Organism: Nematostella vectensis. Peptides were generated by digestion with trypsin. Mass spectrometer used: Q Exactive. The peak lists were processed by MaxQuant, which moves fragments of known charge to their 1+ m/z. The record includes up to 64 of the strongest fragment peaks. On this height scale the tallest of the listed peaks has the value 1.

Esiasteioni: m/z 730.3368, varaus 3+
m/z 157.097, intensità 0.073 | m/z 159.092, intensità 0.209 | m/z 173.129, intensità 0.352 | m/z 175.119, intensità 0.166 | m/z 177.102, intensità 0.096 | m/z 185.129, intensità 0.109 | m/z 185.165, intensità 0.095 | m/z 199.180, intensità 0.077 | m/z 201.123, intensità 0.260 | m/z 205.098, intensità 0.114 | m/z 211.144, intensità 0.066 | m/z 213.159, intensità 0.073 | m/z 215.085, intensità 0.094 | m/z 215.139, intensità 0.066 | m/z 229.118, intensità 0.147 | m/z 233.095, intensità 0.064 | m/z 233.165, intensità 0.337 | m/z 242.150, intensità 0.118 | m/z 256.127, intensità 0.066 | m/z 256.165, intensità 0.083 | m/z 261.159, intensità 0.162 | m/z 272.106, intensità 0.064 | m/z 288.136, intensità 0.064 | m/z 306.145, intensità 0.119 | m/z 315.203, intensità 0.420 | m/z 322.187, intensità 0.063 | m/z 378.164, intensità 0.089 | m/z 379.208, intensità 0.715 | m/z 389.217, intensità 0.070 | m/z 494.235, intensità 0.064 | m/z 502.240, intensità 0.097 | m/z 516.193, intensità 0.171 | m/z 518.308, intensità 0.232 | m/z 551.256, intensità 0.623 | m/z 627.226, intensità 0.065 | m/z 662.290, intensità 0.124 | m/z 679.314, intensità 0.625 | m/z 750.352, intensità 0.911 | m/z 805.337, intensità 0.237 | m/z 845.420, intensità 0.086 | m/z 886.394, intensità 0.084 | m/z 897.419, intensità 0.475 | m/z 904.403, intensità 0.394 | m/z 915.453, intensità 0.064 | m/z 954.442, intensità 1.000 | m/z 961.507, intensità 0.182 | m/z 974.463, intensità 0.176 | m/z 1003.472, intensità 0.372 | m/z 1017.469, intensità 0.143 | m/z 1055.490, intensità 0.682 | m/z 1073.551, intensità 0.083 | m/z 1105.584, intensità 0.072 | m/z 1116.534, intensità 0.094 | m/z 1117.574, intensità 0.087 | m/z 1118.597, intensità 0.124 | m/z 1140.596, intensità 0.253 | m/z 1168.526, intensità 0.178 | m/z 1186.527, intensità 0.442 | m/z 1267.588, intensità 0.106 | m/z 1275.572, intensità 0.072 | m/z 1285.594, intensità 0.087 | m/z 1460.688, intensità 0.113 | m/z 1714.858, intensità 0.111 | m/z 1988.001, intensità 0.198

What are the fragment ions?
175.12 y1 +R
322.19 y2 +F
379.21 y3 +G
494.24 y4 +D
551.26 y5 +G
679.31 y6 +Q
750.35 y7 +A
897.42 y8 +F
954.44 y9 +G
1055.49 y10 +T
1186.53 y11 +M
1285.59 y12 +V
261.16 b2 +FL
389.22 b3 +Q
805.34 b7
904.40 b8 +V
1003.47 b9 +V
662.29 y6-NH3
1168.53 y11-H2O
1267.59 y12-H2O
886.39 b8-H2O
233.17 a2
177.10 int(GF-CO)
201.12 int(EV-CO)
205.10 int(GF)
215.09 int(MT-H2O)
229.12 int(EV)
233.10 int(MT)
242.15 int(LQ)
288.14 int(TGF-H2O)
306.15 int(TGF)

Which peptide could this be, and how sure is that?
FLQDGDEVVMTGFAQGDGFR, 99%